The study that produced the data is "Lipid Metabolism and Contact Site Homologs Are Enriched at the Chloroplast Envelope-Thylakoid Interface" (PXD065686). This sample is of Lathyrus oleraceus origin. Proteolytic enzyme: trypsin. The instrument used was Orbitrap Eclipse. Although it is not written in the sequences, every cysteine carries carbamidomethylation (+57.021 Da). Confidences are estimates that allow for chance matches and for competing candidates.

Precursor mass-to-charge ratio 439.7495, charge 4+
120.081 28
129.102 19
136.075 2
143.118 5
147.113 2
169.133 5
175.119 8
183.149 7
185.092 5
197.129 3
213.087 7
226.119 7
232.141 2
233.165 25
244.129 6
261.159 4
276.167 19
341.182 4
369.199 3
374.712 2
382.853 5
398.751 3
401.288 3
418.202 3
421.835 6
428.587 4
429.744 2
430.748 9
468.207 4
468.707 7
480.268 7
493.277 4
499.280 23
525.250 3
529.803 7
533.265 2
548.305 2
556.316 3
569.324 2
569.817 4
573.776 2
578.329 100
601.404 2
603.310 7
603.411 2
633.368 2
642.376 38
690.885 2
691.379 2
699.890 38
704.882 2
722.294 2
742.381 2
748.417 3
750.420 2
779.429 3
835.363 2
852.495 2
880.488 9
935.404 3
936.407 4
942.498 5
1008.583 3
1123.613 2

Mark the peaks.
F immonium = 120.08, int. PV-CO = 169.13, y1 = 175.12, int. PD-CO = 185.09, int. PV = 197.13, int. PD = 213.09, a2 = 233.17, int. DK = 244.13, b2 = 261.16, y2 = 276.17, b6-NH3^2+ = 341.18, y13^4+ = 374.71, y11^3+ = 428.59, y7^2+ = 429.74, y8^2+ = 480.27, y9^2+ = 529.80, y14^3+ = 548.31, y10-H2O^2+ = 569.32, y10-NH3^2+ = 569.82, y10^2+ = 578.33, y5 = 603.31, y11-H2O^2+ = 633.37, y11^2+ = 642.38, y12-H2O^2+ = 690.89, y12-NH3^2+ = 691.38, y12^2+ = 699.89, y6-NH3 = 742.38, y13^2+ = 748.42, b8-H2O = 880.49, y8-NH3 = 942.50

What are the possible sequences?
IFPDKPVTVRPTETR
Assignment confidence: secure